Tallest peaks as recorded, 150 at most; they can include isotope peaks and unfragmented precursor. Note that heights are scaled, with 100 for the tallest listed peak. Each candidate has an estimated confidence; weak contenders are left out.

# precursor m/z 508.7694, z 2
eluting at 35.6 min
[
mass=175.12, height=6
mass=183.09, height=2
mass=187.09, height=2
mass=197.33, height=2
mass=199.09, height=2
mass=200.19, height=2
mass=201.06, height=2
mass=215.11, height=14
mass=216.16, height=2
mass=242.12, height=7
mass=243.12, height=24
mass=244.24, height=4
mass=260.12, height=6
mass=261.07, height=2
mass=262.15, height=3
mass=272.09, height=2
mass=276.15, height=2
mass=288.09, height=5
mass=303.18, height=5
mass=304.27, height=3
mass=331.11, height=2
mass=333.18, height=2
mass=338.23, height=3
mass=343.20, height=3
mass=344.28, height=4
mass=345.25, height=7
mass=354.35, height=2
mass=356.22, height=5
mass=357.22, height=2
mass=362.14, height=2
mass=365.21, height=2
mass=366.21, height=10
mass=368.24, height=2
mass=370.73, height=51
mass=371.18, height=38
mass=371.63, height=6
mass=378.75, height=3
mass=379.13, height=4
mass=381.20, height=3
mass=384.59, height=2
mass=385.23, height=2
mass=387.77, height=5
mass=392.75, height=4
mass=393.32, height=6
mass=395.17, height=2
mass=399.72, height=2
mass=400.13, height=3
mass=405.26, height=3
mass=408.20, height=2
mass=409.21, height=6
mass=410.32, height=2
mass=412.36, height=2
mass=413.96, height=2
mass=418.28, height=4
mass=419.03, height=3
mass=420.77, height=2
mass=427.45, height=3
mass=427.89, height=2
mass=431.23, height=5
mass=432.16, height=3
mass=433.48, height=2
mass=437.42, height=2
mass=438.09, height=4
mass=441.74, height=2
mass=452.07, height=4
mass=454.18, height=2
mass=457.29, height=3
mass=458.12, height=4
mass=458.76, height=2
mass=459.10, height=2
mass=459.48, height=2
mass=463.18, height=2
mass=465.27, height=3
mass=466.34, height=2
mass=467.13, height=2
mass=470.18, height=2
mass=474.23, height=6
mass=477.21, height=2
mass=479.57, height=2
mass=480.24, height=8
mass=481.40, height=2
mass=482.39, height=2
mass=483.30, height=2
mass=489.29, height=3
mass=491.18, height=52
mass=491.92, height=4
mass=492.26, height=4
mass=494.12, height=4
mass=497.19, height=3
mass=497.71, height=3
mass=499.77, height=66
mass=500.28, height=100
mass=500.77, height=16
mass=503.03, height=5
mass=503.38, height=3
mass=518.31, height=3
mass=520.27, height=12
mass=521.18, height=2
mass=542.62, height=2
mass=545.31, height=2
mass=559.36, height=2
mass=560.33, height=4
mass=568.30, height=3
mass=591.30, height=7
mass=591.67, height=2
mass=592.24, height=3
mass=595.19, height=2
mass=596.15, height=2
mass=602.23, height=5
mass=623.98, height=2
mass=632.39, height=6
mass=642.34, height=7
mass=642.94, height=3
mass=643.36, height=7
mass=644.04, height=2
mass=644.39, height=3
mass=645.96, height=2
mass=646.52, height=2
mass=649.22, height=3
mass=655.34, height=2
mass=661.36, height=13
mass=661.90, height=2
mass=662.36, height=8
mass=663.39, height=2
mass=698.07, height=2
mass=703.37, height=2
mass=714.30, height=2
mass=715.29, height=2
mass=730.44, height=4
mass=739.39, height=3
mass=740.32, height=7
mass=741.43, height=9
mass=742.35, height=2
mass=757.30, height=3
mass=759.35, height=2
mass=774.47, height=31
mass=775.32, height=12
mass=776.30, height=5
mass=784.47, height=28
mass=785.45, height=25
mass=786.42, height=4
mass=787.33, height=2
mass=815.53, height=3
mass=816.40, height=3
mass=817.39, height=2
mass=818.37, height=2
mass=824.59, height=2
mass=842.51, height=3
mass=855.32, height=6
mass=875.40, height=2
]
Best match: LELTEQQR (99%)
Mods: none
Elemental formula: C42H73N13O16
Calculated mass: 1015.5298 Da
Bonds covered: 6 of 7
From protein: EF-hand domain-containing protein (AB1Y20_009526, A0AB34K1V2)
Residues: 6-13
Taxon: Prymnesium parvum
Peak assignments: 175.12 [y(1)] | 215.11 [a(2)] | 243.12 [b(2)] | 303.18 [y(2)] | 338.23 [b(3)-H2O] | 356.22 [b(3)] | 431.23 [y(3)] | 457.29 [b(4)] | 499.77 [prec-H2O++] | 560.33 [y(4)] | 661.36 [y(5)] | 774.47 [y(6)] | 775.32 [y(6) M+1] | 842.51 [b(7)]

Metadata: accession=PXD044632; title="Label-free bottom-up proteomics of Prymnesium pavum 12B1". The analysed material came from Prymnesium parvum. Conditions of this sample: strain: 12B1; material: lyophilized cell pellet; extract: tryptic peptides (urea/SDS lysate). Proteolytic enzyme: trypsin. Fragment spectra were generated by CID and measured on Orbitrap Fusion. Expect fragment mass errors of up to 0.5 m/z.